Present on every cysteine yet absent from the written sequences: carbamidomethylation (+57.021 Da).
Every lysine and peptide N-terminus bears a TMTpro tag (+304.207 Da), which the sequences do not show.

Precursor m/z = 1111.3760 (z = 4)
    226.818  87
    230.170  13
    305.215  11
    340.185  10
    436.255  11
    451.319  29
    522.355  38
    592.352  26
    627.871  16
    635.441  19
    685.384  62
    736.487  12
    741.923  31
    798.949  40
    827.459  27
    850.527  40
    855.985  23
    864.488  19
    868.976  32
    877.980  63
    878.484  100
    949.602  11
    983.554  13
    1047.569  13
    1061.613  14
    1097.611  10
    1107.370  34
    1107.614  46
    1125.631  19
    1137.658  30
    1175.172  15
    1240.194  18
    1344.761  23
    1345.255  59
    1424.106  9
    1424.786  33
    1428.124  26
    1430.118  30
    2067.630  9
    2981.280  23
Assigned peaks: 451.319 y1 +K, 522.355 y2 +A, 635.441 y3 +L, 736.487 y4 +T, 850.527 y5 +N, 949.602 y6 +V, 1137.658 y8 +GM, 1125.631 y15++, 1175.172 y16++ +V, 864.488 y18+++ +IE, 1344.761 y19++ +P, 436.255 b1 +M, 592.352 b5++, 627.871 b6++ +A, 685.384 b7++ +D, 741.923 b8++ +L, 798.949 b9++ +N, 827.459 b10++ +G, 877.980 b11++ +T, 1047.569 b14++ +PIE, 868.976 b11-H2O++, 340.185 int(PIE), 305.215 tag ion, 878.484 b11++ isotope, 1345.255 y19++ isotope
Peptide call: MSKVEADLNGTPIEVETTSYKVGMVNTLAK
Posterior probability: 99%
Molecular formula: C171[13C]28H333N39[15N]8O60S2
Error: +3.5 ppm
Intensity explained: 66%
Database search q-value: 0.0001
Protein: Major outer membrane protein (Bd0427, Q6MQN4)
Position in protein: 213-242
Order taken from the database: S2-E5, I13-E14, E16-V22, G23-M24

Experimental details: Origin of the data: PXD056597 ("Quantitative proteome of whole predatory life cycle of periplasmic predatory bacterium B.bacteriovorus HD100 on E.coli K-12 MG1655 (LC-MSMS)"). Source organism: Bdellovibrio bacteriovorus HD100. The sample: strain: HD100 and K-12 MG1655; material: cell pellet; genotype: wild type; medium: Ca/HEPES buffer. The digest was prepared with trypsin. Mass spectrometer used: Orbitrap Fusion Lumos.